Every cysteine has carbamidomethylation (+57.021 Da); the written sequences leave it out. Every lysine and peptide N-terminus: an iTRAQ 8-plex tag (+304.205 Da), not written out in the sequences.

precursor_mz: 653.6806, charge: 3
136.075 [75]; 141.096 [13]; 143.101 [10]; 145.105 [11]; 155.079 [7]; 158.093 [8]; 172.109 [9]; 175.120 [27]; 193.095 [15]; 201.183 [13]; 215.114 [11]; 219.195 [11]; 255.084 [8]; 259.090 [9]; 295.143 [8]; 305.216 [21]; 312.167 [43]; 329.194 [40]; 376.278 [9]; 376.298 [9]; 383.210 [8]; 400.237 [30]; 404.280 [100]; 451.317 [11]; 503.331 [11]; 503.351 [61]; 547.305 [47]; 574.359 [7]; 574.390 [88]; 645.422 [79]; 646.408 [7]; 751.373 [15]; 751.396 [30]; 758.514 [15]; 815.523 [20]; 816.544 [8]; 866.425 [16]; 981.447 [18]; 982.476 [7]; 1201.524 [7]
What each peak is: 175.120: y_1, 329.194: y_3, 400.237: y_4, 547.305: y_5, 751.396: y_7, 866.425: y_8, 981.447: y_9, 1201.524: y_11, 404.280: b_1, 503.351: b_2, 574.390: b_3, 645.422: b_4, 758.514: b_5, 815.523: b_6, 158.093: y_1-17, 215.114: y_2-17, 312.167: y_3-17, 383.210: y_4-17, 295.143: int. FF, 136.075: imm(Y), 305.216: intact tag
Interpretation: VVAALGYDN(deam)GFFAPGR
Match confidence: high, 99%
Mods: deamidation on N9; Calculated mass: 1958.0205 Da; Mass error: -0.3 ppm; Backbone bonds with an ion: 13 of 15; Protein's organism: Arachis hypogaea; Order not fixed by the main ion series: G10-F11, P14-G15

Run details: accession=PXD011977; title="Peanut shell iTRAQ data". The sample under study is from Arachis hypogaea. Experimental condition: run type: fraction series; material: shell; extract: high-pH reversed-phase peptide fraction; itraq channels: mixed treatment conditions. enzyme=trypsin. The mass spectrometer was TripleTOF 5600.